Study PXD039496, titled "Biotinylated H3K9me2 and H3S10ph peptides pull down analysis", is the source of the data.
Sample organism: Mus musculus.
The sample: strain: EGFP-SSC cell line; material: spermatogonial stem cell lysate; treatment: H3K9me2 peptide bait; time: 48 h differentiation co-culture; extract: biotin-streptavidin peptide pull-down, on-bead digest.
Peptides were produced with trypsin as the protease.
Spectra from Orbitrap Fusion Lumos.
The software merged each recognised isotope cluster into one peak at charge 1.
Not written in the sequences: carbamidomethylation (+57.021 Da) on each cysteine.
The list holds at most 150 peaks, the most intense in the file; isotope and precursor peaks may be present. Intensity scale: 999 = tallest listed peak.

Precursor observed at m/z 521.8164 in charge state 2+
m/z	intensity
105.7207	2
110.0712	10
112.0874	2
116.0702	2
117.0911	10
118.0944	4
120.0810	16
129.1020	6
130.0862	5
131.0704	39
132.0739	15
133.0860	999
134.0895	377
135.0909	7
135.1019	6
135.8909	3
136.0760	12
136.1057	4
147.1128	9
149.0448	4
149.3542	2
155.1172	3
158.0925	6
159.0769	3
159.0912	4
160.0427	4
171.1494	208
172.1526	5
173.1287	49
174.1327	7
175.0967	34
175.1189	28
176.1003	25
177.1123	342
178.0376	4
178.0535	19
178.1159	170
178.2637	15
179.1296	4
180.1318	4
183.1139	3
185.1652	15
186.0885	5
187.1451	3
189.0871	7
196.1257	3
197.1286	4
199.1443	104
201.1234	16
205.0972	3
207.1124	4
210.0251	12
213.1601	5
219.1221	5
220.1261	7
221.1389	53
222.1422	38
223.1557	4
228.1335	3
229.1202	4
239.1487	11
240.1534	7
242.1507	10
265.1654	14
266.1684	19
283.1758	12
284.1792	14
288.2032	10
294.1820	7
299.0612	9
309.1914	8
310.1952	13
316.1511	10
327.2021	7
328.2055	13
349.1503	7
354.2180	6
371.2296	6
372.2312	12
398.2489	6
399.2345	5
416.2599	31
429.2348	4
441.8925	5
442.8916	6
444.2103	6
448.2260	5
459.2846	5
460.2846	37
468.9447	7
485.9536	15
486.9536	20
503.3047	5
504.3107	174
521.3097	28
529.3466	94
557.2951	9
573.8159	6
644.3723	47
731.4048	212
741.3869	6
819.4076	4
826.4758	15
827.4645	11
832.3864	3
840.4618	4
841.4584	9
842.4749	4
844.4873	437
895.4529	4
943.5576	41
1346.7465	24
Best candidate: VVLSDLQIR
Conf.: confident, 99%
Modified residues: none
Elemental formula: C46H83N13O14
Calculated monoisotopic mass: 1041.6182 Da
Share of listed intensity explained: 30%
Bond coverage: 8 of 8
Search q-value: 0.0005
Source protein: Bromodomain adjacent to zinc finger domain protein 2A (Baz2a, Q91YE5)
Protein positions: 1514-1522
Protein's organism: Mus musculus
Ion assignments: 112.0874 immonium R-NH3, 158.0925 y1-NH3+, 171.1494 a2+, 172.1526 a2+ iso1, 175.1189 y1+, 199.1443 b2+, 288.2032 y2+, 316.1511 int. LSD, 398.2489 y3-H2O+, 399.2345 y3-NH3+, 416.2599 y3+, 429.2348 int. LSDL, 444.2103 int. SDLQ, 529.3466 y4+, 644.3723 y5+, 731.4048 y6+, 826.4758 y7-H2O+, 827.4645 y7-NH3+, 844.4873 y7+, 943.5576 y8+